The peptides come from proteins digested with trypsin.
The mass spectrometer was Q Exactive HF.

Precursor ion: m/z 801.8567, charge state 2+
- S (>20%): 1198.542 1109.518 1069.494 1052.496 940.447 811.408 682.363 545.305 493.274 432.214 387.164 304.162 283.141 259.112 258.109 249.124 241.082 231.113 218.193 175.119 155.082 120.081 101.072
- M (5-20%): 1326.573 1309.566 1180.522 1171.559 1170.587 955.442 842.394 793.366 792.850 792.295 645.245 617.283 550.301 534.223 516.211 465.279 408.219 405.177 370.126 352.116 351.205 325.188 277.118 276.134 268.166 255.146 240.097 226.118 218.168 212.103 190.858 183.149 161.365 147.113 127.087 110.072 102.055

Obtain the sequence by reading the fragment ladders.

The neutral mass is 1601.699 Da for the 2+ precursor at m/z 801.8567.

y-ion ladder, read starting at the C-terminus, from H2O plus a proton (19.018):
y1 175.119: +156.101 = R
y2 304.162: +129.043 = E
y3 432.214: +128.052 = Q
y4 545.305: +113.091 = L/I
y5 682.363: +137.058 = H
y6 811.408: +129.045 = E
y7 940.447: +129.039 = E
y8 1069.494: +129.047 = E
y9 1198.542: +129.048 = E
From: last y ion; to: whole peptide (MH+); difference: 404.16 = an unassigned stretch

Reading from the N-terminal end, the b series starts at a proton (1.007):
b2 277.118: +276.111 = tentatively E + F, order unknown
b3 405.177: +128.059 = Q
b4 534.223: +129.046 = E
b6 792.295: +258.072 = a mass that would fit E + E

These steps get as far as <gap 276.111>QEEEEHLQER, leaving the gaps open. Leu and Ile weigh the same, so both are written L.

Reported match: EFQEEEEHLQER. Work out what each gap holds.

276.111 Da is EF, whose residues add up to 276.111.
The whole peptide comes to 1601.696 Da, against 1601.699 measured.

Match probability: 99%
Fragment matches:
432.214	y(3)
101.072	Q immonium
682.363	y(5)
1198.542	y(9)
249.124	a(2)
940.447	y(7)
175.119	y(1)
387.164	b(3)-H2O
545.305	y(4)
1069.494	y(8)
811.408	y(6)
259.112	b(2)-H2O
258.109	int. QE
120.081	F immonium
304.162	y(2)
276.134	int. FQ
405.177	b(3)
277.118	b(2)
516.211	b(4)-H2O
792.850	precursor-H2O 2+
534.223	b(4)
1180.522	y(9)-H2O
792.295	b(6)
102.055	a(1)
1309.566	y(10)-NH3
110.072	H immonium
240.097	int. QE-H2O
645.245	b(5)-H2O